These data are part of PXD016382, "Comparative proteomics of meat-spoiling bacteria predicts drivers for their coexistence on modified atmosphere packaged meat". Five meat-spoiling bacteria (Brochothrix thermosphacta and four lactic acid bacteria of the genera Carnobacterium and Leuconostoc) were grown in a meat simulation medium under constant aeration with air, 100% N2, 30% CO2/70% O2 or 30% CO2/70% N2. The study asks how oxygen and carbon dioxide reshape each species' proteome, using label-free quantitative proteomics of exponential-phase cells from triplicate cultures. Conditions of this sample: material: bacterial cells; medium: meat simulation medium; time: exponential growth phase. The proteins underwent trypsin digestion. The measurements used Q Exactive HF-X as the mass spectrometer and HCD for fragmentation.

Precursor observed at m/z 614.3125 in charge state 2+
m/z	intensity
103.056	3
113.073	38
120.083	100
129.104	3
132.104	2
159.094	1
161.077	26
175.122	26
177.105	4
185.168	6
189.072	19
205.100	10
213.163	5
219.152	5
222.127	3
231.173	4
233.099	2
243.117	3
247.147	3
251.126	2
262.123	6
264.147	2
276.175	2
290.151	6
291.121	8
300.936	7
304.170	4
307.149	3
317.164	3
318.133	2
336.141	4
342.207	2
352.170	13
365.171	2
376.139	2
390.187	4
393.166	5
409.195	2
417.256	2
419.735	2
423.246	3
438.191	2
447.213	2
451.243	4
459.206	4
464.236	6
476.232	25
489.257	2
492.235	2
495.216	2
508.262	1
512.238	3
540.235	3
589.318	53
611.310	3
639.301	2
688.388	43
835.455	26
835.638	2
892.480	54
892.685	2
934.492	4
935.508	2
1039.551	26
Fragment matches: {"175.122": "y1", "290.151": "y2", "476.232": "y3", "589.318": "y4", "688.388": "y5", "835.455": "y6", "892.480": "y7", "1039.551": "y8", "189.072": "b2", "336.141": "b3", "393.166": "b4", "540.235": "b5", "639.301": "b6", "459.206": "y3-NH3", "318.133": "b3-H2O", "161.077": "a2", "365.171": "a4", "512.238": "a5", "611.310": "a6", "177.105": "int FG-CO", "185.168": "int VI-CO", "205.100": "int FG", "213.163": "int VI", "219.152": "int FV-CO", "247.147": "int FV", "304.170": "int GFV", "352.170": "int FGF", "417.256": "int GFVI", "451.243": "int FGFV", "120.083": "imm(F)", "159.094": "imm(W)"}
Top hit: GMFGFVIWDR
Confidence: almost certain
Other candidates: none close
Modified residues: none
Chemical formula: C59H82N14O13S
Calculated monoisotopic mass: 1226.5906 Da
Mass error: +16.1 ppm
Matched intensity: 79%
Measured neutral mass: 1226.610 Da
Order not fixed by the main ion series: G1-M2